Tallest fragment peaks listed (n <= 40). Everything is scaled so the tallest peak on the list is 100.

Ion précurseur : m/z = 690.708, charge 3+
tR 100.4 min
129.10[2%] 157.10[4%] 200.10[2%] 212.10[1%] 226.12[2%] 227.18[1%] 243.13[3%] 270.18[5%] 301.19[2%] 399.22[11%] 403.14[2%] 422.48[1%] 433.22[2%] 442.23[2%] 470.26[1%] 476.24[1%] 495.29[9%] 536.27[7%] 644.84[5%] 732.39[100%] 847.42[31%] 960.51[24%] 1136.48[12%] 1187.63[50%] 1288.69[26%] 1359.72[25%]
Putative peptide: [Carbamyl]-LLEAQIATGGIIDPVHSHR
ID confidence: highly likely
Next best: none
Modified residues: carbamylation on the N-terminus
Molecular formula: C90H148N28O28
Calculated mass: 2069.1018 Da
Backbone bonds with an ion: 11 of 18
Annotation: 129.10 [a1], 157.10 [b1], 200.10 [internal-AQ], 227.18 [internal-II], 243.13 [internal-LE], 270.18 [b2], 399.22 [b3], 442.23 [internal-LEAQ], 470.26 [b4], 536.27 [y4], 644.84 [y12(2+)], 732.39 [y6], 847.42 [y7], 960.51 [y8], 1187.63 [y11], 1288.69 [y12], 1359.72 [y13]

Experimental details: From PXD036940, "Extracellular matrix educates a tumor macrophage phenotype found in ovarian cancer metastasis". Source species: Homo sapiens. Conditions of this sample: clinical group: ovarian cancer metastasis; extract: ECM enrichment, urea solubilization, trypsin digest. Proteins were cut into peptides with trypsin. The spectra were recorded on Q Exactive.